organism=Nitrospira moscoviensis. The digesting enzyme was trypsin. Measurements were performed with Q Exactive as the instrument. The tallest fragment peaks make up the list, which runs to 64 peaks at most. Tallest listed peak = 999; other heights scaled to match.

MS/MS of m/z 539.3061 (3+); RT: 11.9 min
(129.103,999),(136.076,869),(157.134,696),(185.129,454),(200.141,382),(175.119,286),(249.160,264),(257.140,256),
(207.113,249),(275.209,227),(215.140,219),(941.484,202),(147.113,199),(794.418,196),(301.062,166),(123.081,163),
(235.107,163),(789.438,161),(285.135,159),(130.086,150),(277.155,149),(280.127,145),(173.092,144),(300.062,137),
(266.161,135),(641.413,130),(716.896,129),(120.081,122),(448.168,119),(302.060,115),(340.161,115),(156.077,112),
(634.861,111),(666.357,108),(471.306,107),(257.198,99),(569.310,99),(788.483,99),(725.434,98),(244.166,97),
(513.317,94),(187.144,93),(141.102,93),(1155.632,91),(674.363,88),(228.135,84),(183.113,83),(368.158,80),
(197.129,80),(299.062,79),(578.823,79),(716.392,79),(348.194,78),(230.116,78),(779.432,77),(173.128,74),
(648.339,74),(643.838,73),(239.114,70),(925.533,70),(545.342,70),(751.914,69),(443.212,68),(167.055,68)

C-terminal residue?
Lysine, K.

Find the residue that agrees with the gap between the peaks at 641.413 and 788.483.
The residue matching the gap of 147.070 is phenylalanine (F), residue mass 147.068.

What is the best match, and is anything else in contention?
IAYLTEHFKTHKK
Certainty: very high

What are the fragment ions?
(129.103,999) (y1-H2O),(136.076,869) (imm(Y)),(157.134,696) (a2),(185.129,454) (b2),(200.141,382) (?),(175.119,286) (?),(249.160,264) (?),(257.140,256) (?),
(207.113,249) (?),(275.209,227) (y2),(215.140,219) (?),(941.484,202) (?),(147.113,199) (y1),(794.418,196) (?),(301.062,166) (?),(123.081,163) (?),
(235.107,163) (?),(789.438,161) (?),(285.135,159) (?),(130.086,150) (y1-NH3),(277.155,149) (?),(280.127,145) (?),(173.092,144) (?),(300.062,137) (?),
(266.161,135) (?),(641.413,130) (y5),(716.896,129) (y11 2+ 13C),(120.081,122) (imm(F)),(448.168,119) (?),(302.060,115) (?),(340.161,115) (?),(156.077,112) (?),
(634.861,111) (y10 2+),(666.357,108) (?),(471.306,107) (?),(257.198,99) (y2-H2O),(569.310,99) (y9-H2O 2+),(788.483,99) (y6),(725.434,98) (?),(244.166,97) (?),
(513.317,94) (y4),(187.144,93) (?),(141.102,93) (?),(1155.632,91) (y9),(674.363,88) (?),(228.135,84) (?),(183.113,83) (?),(368.158,80) (TEH internal),
(197.129,80) (?),(299.062,79) (?),(578.823,79) (?),(716.392,79) (y11 2+),(348.194,78) (b3),(230.116,78) (?),(779.432,77) (?),(173.128,74) (?),
(648.339,74) (?),(643.838,73) (?),(239.114,70) (?),(925.533,70) (y7),(545.342,70) (?),(751.914,69) (y12 2+),(443.212,68) (?),(167.055,68) (?)

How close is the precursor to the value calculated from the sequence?
Expected m/z 539.3033; deviation +5.1 ppm.

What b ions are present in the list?
b2 and b3.

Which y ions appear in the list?
y1, y2, y4, y5, y6, y7, y9, y10, y11 and y12.